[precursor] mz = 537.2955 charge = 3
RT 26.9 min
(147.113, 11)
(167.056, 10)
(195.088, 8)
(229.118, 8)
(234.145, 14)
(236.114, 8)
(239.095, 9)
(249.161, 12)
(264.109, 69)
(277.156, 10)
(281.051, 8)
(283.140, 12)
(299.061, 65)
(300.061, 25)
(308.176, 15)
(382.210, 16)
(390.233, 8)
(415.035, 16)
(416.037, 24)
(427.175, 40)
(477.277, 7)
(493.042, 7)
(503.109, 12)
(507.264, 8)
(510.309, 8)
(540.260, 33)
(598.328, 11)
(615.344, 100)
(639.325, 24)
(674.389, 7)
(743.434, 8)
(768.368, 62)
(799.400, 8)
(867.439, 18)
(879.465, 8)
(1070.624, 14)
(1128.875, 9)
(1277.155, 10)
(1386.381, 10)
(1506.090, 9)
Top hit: S(-h2o)GHYIVEVKPQGVSK [0.85]; another sequence or form [0.15]
Calculated mass: 1608.8624 Da
Backbone bonds with an ion: 10 of 14
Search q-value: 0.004
Residues the ladder does not order: S1-H3, P10-Q11, G12-V13
Identified fragments:
ion	m/z
y(1)+	147.113
y(2)+	234.145
y(4)+	390.233
y(6)+	615.344
y(6)++	308.176
y(7)+	743.434
y(10)+	1070.624
b(3)+	264.109
b(4)+	427.175
b(5)+	540.260
b(6)+	639.325
b(7)+	768.368
b(8)+	867.439
y(6)-NH3+	598.328
y(9)-H2O++	477.277
a(3)+	236.114
int GH	195.088
int VE	229.118
int YI-CO	249.161
int YI	277.156
int PQG	283.140
int PQGV	382.210

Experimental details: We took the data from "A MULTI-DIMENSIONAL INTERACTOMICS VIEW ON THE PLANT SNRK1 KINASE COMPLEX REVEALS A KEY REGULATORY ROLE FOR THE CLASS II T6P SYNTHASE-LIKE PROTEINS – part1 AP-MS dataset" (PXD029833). The material is from Arabidopsis thaliana. Digestion protease: trypsin.